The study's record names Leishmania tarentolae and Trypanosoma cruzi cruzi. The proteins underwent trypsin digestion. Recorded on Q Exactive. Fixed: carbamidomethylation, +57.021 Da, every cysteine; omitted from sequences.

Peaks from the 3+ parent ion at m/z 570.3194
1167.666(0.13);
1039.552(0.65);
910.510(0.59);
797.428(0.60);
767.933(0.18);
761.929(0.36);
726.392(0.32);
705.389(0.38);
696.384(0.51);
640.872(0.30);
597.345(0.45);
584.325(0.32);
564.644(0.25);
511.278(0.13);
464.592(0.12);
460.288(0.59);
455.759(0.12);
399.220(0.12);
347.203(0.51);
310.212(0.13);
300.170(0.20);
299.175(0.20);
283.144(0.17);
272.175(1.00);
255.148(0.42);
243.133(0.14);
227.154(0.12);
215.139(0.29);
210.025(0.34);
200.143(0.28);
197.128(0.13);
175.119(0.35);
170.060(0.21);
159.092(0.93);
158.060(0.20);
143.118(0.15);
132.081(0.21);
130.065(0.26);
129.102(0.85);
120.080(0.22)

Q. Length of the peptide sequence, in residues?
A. A total of 14 residues.

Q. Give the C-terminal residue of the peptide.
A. Arginine [R].

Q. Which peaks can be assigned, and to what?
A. 175.119 y1; 347.203 y3; 460.288 y4; 597.345 y5; 299.175 y5^2+; 726.392 y6; 797.428 y7; 399.220 y7^2+; 910.510 y8; 455.759 y8^2+; 1039.552 y9; 584.325 y10^2+; 640.872 y11^2+; 705.389 y12^2+; 761.929 y13^2+; 300.170 b2; 511.278 y9-H2O^2+; 696.384 y12-H2O^2+; 272.175 a2; 564.644 precursor-NH3^3+; 215.139 internal LE-CO; 243.133 internal LE; 159.092 immonium W

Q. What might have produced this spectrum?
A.
- WLELKELAEHLATR: 99%

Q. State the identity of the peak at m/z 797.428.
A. The peak at m/z 797.428 belongs to y7, i.e. the last 7 residues (AEHLATR), charge 1+.

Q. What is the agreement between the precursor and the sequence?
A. The calculated m/z comes out at 570.3175, for an error of +3.3 ppm.

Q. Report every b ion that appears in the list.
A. b2.